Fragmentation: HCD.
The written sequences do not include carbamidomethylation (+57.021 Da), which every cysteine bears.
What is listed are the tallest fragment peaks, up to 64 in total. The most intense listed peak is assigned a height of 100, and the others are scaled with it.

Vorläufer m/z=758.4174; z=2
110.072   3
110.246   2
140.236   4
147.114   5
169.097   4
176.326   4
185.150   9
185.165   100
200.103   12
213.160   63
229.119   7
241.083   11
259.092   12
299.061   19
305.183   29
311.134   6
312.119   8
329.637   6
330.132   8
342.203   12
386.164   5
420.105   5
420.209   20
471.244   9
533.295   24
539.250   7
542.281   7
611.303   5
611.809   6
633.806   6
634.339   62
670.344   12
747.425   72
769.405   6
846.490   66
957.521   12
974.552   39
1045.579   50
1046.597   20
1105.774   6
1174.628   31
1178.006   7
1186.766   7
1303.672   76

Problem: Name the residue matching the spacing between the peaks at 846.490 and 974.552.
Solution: Peak-to-peak difference 128.062; matches glutamine (Q), residue mass 128.059.

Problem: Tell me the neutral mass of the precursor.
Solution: It is 1514.820 Da, since (m/z − 1.00728) × 2 gives that value.

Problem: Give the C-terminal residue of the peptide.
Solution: Lysine (K)

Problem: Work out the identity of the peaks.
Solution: 147.114 (y1); 185.165 (a2); 200.103 (int. AQ); 213.160 (b2); 229.119 (int. VE); 241.083 (int. EE-H2O); 259.092 (int. EE); 305.183 (y3); 312.119 (int. EEA-H2O); 330.132 (int. EEA); 342.203 (b3); 420.209 (y4); 471.244 (b4); 533.295 (y5); 542.281 (b5); 634.339 (y6); 670.344 (b6); 747.425 (y7); 769.405 (b7); 846.490 (y8); 957.521 (y9-NH3); 974.552 (y9); 1045.579 (y10); 1174.628 (y11); 1303.672 (y12)

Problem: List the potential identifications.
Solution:
#1 LVEEAQVITLDGTK	99%